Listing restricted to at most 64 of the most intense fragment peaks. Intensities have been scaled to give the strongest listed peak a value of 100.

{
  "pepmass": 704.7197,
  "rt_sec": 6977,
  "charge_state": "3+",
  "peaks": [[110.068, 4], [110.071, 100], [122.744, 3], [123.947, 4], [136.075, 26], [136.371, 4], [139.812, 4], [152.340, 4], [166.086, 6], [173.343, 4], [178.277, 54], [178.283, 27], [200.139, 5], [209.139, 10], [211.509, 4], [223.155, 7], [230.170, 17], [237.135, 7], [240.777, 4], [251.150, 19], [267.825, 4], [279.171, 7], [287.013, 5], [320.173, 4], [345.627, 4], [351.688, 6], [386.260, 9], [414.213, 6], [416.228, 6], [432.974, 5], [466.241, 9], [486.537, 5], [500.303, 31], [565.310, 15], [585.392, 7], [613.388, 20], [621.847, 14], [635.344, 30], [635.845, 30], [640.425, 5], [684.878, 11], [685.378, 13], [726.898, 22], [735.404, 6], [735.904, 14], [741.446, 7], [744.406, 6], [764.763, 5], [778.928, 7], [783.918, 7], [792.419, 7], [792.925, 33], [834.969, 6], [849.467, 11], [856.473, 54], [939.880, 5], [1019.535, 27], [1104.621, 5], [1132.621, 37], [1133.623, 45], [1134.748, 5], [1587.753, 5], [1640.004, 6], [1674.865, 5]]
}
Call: [TMT6plex]-GVNLQDYLHVTNIHLF
Estimated probability: 0.99
PTMs: a TMT 6/10/11-plex tag on the N-terminus
Molecular formula: C95[13C]4H151N24[15N]O26
Mass error: +0.3 ppm
Cleavages seen: 14 of 15
Termini: one end was not made by the enzyme
Order not fixed by the main ion series: G1-V2
Fragment matches:
110.07 imm. H
136.08 imm. Y
166.09 y(1)
209.14 internal-HV-CO
223.16 internal-LH-CO
230.17 whole tag
237.14 internal-HV
251.15 internal-LH
279.17 y(2)
386.26 b(2)
414.21 internal-YLH
416.23 y(3)
466.24 internal-TNIH
500.30 b(3)
585.39 a(4)
613.39 b(4)
635.34 b(9)(2+)
635.85 b(9)(2+) 13C
684.88 b(10)(2+)
685.38 b(10)(2+) 13C
735.40 b(11)(2+)
741.45 b(5)
744.41 y(6)
792.42 b(12)(2+)
856.47 b(6)
1019.54 b(7)
1104.62 a(8)
1132.62 b(8)
1133.62 b(8) 13C

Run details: The study's record names Canis lupus familiaris and Angiostrongylus vasorum. Digestion enzyme: trypsin. Fragmentation: HCD; instrument: Orbitrap Fusion Lumos.